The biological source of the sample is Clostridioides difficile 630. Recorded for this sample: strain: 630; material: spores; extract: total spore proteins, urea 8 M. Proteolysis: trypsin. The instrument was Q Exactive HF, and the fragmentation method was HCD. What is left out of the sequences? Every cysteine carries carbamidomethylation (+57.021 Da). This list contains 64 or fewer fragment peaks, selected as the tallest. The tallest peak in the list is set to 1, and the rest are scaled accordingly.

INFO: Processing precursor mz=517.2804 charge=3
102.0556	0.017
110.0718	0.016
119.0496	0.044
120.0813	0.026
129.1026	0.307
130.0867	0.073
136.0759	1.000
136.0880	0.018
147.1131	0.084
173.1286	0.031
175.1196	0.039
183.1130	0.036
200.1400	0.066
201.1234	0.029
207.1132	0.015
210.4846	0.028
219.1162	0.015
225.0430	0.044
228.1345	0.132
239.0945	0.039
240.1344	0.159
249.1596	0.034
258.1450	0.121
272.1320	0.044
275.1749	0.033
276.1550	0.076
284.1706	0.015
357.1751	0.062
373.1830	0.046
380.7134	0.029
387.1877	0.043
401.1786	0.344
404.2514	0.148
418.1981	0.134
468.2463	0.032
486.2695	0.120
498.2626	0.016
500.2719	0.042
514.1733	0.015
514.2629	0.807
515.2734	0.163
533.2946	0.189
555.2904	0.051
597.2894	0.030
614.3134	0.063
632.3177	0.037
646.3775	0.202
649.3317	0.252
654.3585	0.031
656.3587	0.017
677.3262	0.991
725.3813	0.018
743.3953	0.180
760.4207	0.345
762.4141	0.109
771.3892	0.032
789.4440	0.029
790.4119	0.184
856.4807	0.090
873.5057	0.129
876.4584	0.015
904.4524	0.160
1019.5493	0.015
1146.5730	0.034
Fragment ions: 102.06 -> immonium E; 129.10 -> y1-H2O+; 130.09 -> y1-NH3+; 136.08 -> immonium Y; 147.11 -> y1+; 200.14 -> internal-LN-CO; 228.13 -> internal-LN; 258.15 -> y2-H2O+; 272.13 -> b2+; 276.16 -> y2+; 357.18 -> internal-NLE; 373.18 -> a3+; 380.71 -> y6++; 387.19 -> internal-EKE; 401.18 -> b3+; 404.25 -> y3+; 486.27 -> a4+; 500.27 -> b8-H2O++; 514.26 -> b4+; 533.29 -> y4+; 646.38 -> y5+; 649.33 -> a5+; 677.33 -> b5+; 743.40 -> y6-NH3+; 760.42 -> y6+; 762.41 -> a6+; 790.41 -> b6+; 856.48 -> y7-NH3+; 873.51 -> y7+; 876.46 -> a7+; 904.45 -> b7+; 1019.55 -> y8-NH3+; 1146.57 -> b9+
Sequences that fit:
#1 RDELYLNLEKEK, probability 99%
Error: +3.0 ppm
Matched intensity: 83%
Cleavages seen: 10 of 11
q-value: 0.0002
Protein's organism: Clostridioides difficile
Precursor neutral mass: 1548.819 Da
Order not fixed by the main ion series: R1-D2